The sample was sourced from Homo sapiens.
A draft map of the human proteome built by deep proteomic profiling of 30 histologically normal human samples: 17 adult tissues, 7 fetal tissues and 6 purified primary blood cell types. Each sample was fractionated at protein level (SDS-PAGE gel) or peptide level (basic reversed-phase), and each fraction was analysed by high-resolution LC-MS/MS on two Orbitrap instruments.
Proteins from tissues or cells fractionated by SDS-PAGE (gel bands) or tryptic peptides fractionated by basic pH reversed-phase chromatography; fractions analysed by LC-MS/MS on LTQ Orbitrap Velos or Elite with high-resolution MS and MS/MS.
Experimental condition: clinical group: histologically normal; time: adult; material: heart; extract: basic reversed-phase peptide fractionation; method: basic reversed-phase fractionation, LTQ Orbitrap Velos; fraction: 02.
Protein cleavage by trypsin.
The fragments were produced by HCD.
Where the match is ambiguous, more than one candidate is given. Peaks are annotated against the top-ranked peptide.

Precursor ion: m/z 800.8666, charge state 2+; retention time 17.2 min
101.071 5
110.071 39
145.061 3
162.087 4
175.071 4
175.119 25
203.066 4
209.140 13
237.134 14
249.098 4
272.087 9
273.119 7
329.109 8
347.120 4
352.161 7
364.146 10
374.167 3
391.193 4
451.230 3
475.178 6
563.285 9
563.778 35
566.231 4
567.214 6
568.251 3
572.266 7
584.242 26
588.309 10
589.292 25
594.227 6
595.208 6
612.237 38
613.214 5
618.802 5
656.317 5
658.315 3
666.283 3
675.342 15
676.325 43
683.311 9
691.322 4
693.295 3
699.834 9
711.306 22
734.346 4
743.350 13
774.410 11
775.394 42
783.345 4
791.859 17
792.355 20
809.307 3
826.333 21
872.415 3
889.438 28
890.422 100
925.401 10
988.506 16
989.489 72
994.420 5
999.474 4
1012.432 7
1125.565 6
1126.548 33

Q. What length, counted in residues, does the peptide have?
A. It contains 15 residues.

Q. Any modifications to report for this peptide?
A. Affirmative: deamidation on Q14.

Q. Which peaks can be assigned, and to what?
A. y_1 +R = 175.119 | y_3 +SQ[Deamidated] = 391.193 | y_5 +PT = 589.292 | y_6 +S = 676.325 | y_7 +V = 775.394 | y_8 +D = 890.422 | y_9 +V = 989.489 | y_10 +H = 1126.548 | y_10^2+ = 563.778 | y_12^2+ +GQ = 656.317 | y_13^2+ +S = 699.834 | y_14^2+ +S = 743.350 | b_2 +DS = 203.066 | b_4 +SG = 347.120 | b_5 +Q = 475.178 | b_6 +H = 612.237 | b_7 +V = 711.306 | b_8 +D = 826.333 | b_9 +V = 925.401 | b_10 +S = 1012.432 | y_3-17 = 374.167 | y_5-17 = 572.266 | y_6-18 = 658.315 | y_8-18 = 872.415 | y_11-18^2+ = 618.802 | y_13-17^2+ = 691.322 | y_14-18^2+ = 734.346 | b_3-18 = 272.087 | b_4-18 = 329.109 | b_6-18 = 594.227 | b_6-17 = 595.208 | b_7-18 = 693.295 | b_8-17 = 809.307 | b_10-18 = 994.420 | a_2 = 175.071 | a_6 = 584.242 | a_7 = 683.311 | p-18^2+ = 791.859 | p-17^2+ = 792.355 | internal-SG = 145.061 | internal-HV-28 = 209.140 | internal-HV = 237.134 | internal-SGQ = 273.119 | internal-HVD = 352.161 | internal-HVDV = 451.230 | immonium Q = 101.071 | immonium H = 110.071

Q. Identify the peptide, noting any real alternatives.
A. DSSGQHVDVSPTSQ[Deamidated]R, almost certain

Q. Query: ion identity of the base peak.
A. Peak m/z 890.422 -> y_8: the last 8 residues (DVSPTSQR), charge 1+.

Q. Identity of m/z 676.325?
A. m/z 676.325 corresponds to y_6, i.e. the last 6 residues (SPTSQR), charge 1+.

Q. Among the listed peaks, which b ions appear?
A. b2, b4, b5, b6, b7, b8, b9 and b10.

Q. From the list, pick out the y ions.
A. y1, y3, y5, y6, y7, y8, y9, y10, y12, y13 and y14.